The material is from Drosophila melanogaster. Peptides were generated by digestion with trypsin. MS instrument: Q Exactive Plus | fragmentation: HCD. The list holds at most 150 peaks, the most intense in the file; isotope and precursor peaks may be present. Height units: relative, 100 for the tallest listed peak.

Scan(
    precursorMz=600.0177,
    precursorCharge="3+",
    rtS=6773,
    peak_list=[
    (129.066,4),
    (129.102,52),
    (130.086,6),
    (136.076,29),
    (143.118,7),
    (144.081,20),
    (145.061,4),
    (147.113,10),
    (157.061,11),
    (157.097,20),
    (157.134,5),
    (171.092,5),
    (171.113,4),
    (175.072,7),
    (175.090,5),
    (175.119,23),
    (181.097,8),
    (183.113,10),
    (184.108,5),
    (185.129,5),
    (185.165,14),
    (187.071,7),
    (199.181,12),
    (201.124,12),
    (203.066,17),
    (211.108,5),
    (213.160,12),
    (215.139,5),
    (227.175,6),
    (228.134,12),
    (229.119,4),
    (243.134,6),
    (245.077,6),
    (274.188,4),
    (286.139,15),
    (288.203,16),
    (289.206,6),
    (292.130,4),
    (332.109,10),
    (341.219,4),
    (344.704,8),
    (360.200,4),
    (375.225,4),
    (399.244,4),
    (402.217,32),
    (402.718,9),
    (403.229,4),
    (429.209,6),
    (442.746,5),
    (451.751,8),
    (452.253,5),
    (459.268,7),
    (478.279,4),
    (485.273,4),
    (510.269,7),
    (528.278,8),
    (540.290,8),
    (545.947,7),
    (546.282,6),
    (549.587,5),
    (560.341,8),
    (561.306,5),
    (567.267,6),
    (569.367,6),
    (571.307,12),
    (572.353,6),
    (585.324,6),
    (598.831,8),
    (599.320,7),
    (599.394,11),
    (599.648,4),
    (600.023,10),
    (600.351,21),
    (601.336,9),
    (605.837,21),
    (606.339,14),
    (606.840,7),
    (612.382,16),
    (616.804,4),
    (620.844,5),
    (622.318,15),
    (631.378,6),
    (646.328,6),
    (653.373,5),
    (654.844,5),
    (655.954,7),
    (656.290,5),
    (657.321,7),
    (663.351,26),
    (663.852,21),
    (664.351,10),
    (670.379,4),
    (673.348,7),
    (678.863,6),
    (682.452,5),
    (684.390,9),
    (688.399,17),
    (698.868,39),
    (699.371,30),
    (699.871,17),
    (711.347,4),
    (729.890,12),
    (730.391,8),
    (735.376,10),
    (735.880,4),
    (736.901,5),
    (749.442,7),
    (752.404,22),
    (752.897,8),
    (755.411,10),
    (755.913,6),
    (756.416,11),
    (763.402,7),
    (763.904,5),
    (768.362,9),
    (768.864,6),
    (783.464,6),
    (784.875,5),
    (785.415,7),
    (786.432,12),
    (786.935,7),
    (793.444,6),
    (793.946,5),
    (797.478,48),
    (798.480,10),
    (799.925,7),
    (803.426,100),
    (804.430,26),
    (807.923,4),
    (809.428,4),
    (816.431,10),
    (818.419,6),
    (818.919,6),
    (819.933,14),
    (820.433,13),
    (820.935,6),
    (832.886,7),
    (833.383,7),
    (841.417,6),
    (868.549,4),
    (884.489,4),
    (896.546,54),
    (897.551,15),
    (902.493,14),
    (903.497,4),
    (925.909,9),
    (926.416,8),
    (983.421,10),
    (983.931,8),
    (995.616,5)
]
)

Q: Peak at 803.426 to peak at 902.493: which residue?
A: The gap comes to 99.067. The residue that fits is valine (V), residue mass 99.068.

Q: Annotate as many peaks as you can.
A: 147.11 y1+ +K | 375.23 y3+ +VE | 560.34 y5+ +GK | 631.38 y6+ +A | 688.40 y7+ +G | 344.70 y7++ | 803.43 y8+ +N[+0.9840] | 402.22 y8++ | 902.49 y9+ +V | 451.75 y9++ | 736.90 y14++ | 793.44 y15++ +L | 213.16 b2+ +VL | 569.37 b5+ +LKD | 682.45 b6+ +I | 797.48 b7+ +D | 399.24 b7++ | 896.55 b8+ +V | 995.62 b9+ +V | 129.10 y1-H2O+ | 130.09 y1-NH3+ | 785.42 y8-H2O+ | 884.49 y9-H2O+ | 442.75 y9-H2O++ | 185.17 a2+ | 868.55 a8+ | 402.72 y8++ isotope | 452.25 y9++ isotope | 793.95 y15++ isotope | 798.48 b7+ isotope | 804.43 y8+ isotope | 897.55 b8+ isotope | 903.50 y9+ isotope

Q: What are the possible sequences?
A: VLLKDIDVVN[+0.9840]GAGKVEK
ID confidence: 0.99

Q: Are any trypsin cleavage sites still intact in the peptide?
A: Missed cleavages: 2; C-terminal to K4 and K14.

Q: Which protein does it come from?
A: Chromatin-remodeling complex ATPase chain Iswi (Iswi, Q24368), residues 375 to 391.